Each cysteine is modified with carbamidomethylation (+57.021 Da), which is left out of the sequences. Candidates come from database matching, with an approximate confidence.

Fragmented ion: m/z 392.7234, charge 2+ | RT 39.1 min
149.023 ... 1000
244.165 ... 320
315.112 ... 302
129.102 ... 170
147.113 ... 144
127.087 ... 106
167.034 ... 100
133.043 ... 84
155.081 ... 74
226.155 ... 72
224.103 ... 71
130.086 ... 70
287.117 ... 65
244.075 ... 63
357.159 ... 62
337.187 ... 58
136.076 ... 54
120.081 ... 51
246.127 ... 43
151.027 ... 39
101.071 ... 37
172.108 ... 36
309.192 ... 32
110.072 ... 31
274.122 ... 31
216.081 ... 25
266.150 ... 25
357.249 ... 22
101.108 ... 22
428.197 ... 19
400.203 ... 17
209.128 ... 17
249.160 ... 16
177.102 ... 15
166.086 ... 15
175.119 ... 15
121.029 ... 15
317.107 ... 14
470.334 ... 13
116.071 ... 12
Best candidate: [Delta:H(2)C(2)]-AGCLIPK, fairly high, 90%
PTMs: an acetaldehyde adduct on the N-terminus
Calculated mass: 783.4313 Da
Error: +1.2 ppm
Explained intensity: 44%
Backbone bonds with an ion: 5 of 6
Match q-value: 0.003
Source protein: Albumin (ALB, A0A3Q2I2E9)
Residues: 235-241
Observed mass: 783.432 Da
Order taken from the database: A1-G2
Ion assignments: 147.113 y1 +K | 244.165 y2 +P | 357.249 y3 +I | 470.334 y4 +L | 155.081 b2 +[Delta:H(2)C(2)]-AG | 315.112 b3 +C | 428.197 b4 +L | 129.102 y1-H2O | 130.086 y1-NH3 | 226.155 y2-H2O | 127.087 a2 | 287.117 a3 | 400.203 a4 | 101.108 imm K | 133.043 imm C(cam)

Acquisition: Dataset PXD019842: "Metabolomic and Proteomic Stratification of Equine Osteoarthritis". Species of origin: Equus caballus. The sample: material: synovial fluid; extract: ProteoMiner depleted. Proteolysis: trypsin. Instrument | Q Exactive.